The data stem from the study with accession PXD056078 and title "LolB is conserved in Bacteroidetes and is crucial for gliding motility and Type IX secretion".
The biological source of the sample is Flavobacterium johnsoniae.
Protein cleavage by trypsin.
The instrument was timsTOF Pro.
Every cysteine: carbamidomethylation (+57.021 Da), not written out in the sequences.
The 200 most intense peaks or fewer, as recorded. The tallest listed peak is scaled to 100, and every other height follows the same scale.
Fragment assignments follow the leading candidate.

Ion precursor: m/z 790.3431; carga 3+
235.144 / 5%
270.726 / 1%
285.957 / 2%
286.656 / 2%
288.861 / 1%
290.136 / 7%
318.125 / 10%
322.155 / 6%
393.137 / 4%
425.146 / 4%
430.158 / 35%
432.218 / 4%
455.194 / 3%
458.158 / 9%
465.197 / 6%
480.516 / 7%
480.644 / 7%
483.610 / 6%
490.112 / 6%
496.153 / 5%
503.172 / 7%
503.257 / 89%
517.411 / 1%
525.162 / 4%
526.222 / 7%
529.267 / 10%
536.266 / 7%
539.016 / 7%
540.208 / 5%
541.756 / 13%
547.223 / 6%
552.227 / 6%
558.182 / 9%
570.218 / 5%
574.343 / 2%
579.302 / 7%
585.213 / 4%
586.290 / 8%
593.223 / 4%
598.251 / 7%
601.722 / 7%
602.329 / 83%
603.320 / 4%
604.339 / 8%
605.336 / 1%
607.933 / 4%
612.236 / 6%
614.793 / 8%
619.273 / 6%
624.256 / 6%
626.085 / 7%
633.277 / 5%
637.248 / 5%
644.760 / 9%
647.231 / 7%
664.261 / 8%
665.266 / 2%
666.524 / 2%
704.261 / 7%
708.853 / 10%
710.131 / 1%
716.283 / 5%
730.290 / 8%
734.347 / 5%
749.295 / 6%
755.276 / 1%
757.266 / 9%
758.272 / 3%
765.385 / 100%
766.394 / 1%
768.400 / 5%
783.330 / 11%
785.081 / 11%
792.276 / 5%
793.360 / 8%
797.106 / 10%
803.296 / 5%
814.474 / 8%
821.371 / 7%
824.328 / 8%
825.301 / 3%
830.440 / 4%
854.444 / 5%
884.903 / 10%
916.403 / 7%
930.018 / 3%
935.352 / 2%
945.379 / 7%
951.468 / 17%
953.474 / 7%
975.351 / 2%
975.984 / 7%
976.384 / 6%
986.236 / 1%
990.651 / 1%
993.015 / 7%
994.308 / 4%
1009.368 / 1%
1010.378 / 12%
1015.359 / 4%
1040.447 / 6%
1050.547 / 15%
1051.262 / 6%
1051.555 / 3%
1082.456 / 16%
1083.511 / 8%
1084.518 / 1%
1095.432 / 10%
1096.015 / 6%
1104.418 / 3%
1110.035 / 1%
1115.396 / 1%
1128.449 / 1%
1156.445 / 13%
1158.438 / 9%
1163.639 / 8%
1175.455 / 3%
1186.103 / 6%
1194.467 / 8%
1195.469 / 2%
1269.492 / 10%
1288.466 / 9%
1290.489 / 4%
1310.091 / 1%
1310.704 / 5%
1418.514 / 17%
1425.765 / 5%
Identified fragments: 318.125 [MW internal], 430.158 [b4], 432.218 [y3], 465.197 [YATE internal], 503.257 [y4], 541.756 [y8^2+], 593.223 [b5], 602.329 [y5], 647.231 [b6-17], 664.261 [b6], 665.266 [b6 M+1], 765.385 [y6], 766.394 [y6 M+1], 951.468 [y7], 1009.368 [b9], 1128.449 [a10], 1156.445 [b10], 1269.492 [b11-18], 1418.514 [b12]
Shortlist:
1. AENDYATEDFMMWYVAEQR | 0.90
Modifications: none; Formula: C104H145N25O35S2; Calculated mass: 2367.9776 Da; Explained intensity: 41%; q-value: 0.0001; Protein match: Ferritin (SAMN05444388_109126, A0A1M5S586); Measured neutral mass: 2368.007 Da